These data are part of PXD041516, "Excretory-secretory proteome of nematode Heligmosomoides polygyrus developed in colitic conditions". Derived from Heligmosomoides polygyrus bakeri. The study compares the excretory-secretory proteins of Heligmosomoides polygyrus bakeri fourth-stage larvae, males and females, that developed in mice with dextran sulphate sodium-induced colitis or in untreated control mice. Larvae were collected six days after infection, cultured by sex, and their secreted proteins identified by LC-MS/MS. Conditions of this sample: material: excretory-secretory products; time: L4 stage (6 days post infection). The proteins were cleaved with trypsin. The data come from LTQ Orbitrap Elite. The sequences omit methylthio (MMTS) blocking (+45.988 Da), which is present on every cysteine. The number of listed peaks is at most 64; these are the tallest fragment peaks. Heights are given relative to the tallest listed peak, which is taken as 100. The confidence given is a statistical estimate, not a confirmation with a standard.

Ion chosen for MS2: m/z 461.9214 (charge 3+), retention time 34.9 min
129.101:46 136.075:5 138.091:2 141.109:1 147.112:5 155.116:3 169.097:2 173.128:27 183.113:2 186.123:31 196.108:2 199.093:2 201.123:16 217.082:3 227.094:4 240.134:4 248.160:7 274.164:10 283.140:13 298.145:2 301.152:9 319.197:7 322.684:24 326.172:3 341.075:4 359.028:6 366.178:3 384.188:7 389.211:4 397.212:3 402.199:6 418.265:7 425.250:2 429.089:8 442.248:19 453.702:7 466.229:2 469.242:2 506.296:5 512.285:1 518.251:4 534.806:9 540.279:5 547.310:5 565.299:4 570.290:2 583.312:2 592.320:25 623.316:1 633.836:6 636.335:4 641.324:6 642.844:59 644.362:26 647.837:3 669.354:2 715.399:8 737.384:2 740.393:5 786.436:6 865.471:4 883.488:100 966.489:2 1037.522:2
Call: VTDGKPAAPEVATK [confident]
Elemental formula: C60H102N16O21 | Theoretical neutral mass: 1382.7405 Da | Mass error: +1.3 ppm | Explained intensity: 80% | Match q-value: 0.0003 | Species: Heligmosomoides polygyrus | Order taken from the database: none
Assigned peaks:
mz,ion
129.101,y1-H2O
147.112,y1
169.097,int PA
173.128,a2
183.113,b2-H2O
186.123,int GK
201.123,b2
217.082,int TD
240.134,int PAA
248.160,y2
301.152,int DGK
319.197,y3
322.684,y6++
326.172,int PEV
402.199,int TDGK
418.265,y4
442.248,y9++
466.229,int PAAPE
506.296,y10++
534.806,y11++
547.310,y5
565.299,int PAAPEV
583.312,y12-H2O++
592.320,y12++
633.836,y13-H2O++
642.844,y13++
644.362,y6
669.354,b7
715.399,y7
740.393,b8
786.436,y8
865.471,y9-H2O
883.488,y9
966.489,b10